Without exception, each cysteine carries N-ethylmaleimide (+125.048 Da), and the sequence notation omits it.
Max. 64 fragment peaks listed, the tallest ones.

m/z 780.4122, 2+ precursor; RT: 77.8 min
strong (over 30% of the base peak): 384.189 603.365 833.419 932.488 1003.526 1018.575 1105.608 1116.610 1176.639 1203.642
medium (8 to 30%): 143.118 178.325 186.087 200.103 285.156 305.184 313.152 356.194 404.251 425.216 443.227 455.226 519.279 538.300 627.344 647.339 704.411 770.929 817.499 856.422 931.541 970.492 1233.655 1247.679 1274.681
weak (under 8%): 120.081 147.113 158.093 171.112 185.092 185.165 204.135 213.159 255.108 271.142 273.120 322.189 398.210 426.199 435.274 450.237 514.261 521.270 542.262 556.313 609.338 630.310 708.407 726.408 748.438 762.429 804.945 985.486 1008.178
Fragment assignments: F immonium 120.08, y1-NH3 158.09, b2 185.09, AQA internal 271.14, a3 285.16, b3 313.15, y2 322.19, b4 384.19, y3 435.27, b5 455.23, a6 514.26, b6 542.26, y5 603.37, y6 704.41, y7 817.50, b9 856.42, y8 931.54, y9 1018.58, y10 1105.61, y11 1176.64, y12 1247.68
Matches:
- [Acetyl]-AAQAASSNLTPALFR (confidence 99%)
Modified residues: acetylation on the N-terminus | Elemental formula: C68H110N20O22 | Theoretical neutral mass: 1558.8104 Da | Share of listed intensity explained: 41% | Bond coverage: 11 of 14
Likely co-fragmented peptide: GINASIAVWQDVTGK (2+), giving y1 147.11, b2 171.11, y2 204.14, y3 305.18, b4 356.19, y4 404.25, b5 443.23, y5 519.28, b6 556.31, y6 647.34, y7 833.42, y8 932.49, y9 1003.53, y10 1116.61, y11 1203.64, y12 1274.68

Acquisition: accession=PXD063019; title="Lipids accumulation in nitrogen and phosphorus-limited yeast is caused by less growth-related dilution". The study's record names Yarrowia lipolytica and Rhodotorula toruloides. Conditions of this sample: strain: IFO0880; material: cells; method: label-free data-dependent acquisition, Orbitrap Fusion Lumos. Proteins were digested with trypsin. Fragmentation | HCD.